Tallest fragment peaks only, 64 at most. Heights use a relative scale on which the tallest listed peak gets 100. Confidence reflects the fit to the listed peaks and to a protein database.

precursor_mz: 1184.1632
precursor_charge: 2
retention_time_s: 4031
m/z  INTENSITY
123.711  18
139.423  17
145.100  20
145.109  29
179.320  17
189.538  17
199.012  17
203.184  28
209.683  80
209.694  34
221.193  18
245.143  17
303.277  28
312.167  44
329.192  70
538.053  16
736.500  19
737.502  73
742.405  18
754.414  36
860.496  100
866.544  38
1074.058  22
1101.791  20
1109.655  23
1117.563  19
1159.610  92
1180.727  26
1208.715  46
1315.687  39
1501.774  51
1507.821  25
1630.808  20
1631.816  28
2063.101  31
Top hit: [iTRAQ8plex]-K[iTRAQ8plex]EWGVPSDLFGTLPGR
Assignment confidence: probable, 90%
PTMs: an iTRAQ 8-plex tag on the N-terminus and an iTRAQ 8-plex tag on K1
Formula: C95[13C]14H171N27[15N]2O29
Mass error: -3.8 ppm
Intensity explained: 59%
Bond coverage: 7 of 15
Residues the ladder does not order: P6-D8, L9-L13, P14-R16
Peak identities: 329.192 = y3 | 860.496 = y8 | 1159.610 = y11 | 1315.687 = y13 | 1501.774 = y14 | 1630.808 = y15 | 737.502 = b1 | 866.544 = b2 | 1109.655 = b4 | 1208.715 = b5 | 1507.821 = b8 | 754.414 = b8^2 | 312.167 = y3-17 | 1180.727 = a5 | 1631.816 = y15 M+1

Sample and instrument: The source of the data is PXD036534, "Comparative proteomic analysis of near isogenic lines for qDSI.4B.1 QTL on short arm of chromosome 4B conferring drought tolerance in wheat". The sample originates from Triticum aestivum. Sample conditions: strain: near-isogenic line pair qDSI.4B.1-8; material: flag leaf; time: 7 days after anthesis; fraction: 8. Digestion enzyme: trypsin. Analysis was carried out on Q Exactive HF.